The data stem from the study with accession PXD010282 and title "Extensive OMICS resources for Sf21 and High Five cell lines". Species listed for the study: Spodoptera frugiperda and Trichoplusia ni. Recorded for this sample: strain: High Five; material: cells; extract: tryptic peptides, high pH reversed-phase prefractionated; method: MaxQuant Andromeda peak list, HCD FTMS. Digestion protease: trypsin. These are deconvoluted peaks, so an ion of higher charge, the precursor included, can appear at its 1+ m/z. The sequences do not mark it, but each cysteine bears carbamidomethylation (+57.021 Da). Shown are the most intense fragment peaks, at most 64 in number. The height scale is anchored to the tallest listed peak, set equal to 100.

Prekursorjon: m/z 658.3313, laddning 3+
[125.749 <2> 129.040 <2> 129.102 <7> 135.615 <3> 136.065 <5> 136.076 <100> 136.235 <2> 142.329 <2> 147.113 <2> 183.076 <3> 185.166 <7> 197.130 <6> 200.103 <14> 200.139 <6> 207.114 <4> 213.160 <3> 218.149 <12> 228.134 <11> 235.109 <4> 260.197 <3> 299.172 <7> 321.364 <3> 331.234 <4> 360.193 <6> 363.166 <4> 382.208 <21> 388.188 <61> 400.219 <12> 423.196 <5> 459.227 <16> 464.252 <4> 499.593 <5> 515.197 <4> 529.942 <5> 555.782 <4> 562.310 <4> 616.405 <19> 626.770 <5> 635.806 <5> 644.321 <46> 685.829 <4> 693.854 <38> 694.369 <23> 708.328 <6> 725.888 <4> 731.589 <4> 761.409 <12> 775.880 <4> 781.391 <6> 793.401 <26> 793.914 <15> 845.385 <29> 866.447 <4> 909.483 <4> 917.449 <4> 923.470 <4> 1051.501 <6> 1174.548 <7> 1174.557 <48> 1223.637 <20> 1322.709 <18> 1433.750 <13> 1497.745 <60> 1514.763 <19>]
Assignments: 147.113 (y1 +K), 218.149 (y2 +A), 464.252 (y4 +VM(ox)), 708.328 (y6 +ED), 845.385 (y7 +H), 423.196 (y7^2+), 1174.548 (y10 +SNK), 644.321 (y11^2+ +I), 693.854 (y12^2+ +V), 1514.763 (y13 +Q), 793.401 (y14^2+ +A), 388.188 (b3 +(pyro)-QLY), 459.227 (b4 +A), 129.102 (y1-H2O), 200.139 (y2-H2O), 909.483 (y8-CH4SO), 1223.637 (y11-CH4SO), 635.806 (y11-NH3^2+), 1322.709 (y12-CH4SO), 1497.745 (y13-NH3), 761.409 (y14-CH4SO^2+), 207.114 (b2-H2O), 197.130 (a2), 360.193 (a3), 185.166 (int VI-CO), 200.103 (int AQ), 213.160 (int VI), 228.134 (int QV), 235.109 (int YA), 299.172 (int AQV), 363.166 (int YAQ), 136.076 (Y immonium)
Putative IDs:
- (pyro)-QLYAQVISNKHEDVM(ox)AK (near certain)
PTMs: cyclisation to pyroglutamate on the N-terminus and oxidation on M15
Molecular formula: C86H137N23O28S
Bond coverage: 10 of 16
Observed mass: 1971.972 Da
Order taken from the database: Q1-Y3, S8-K10, E12-D13, V14-M15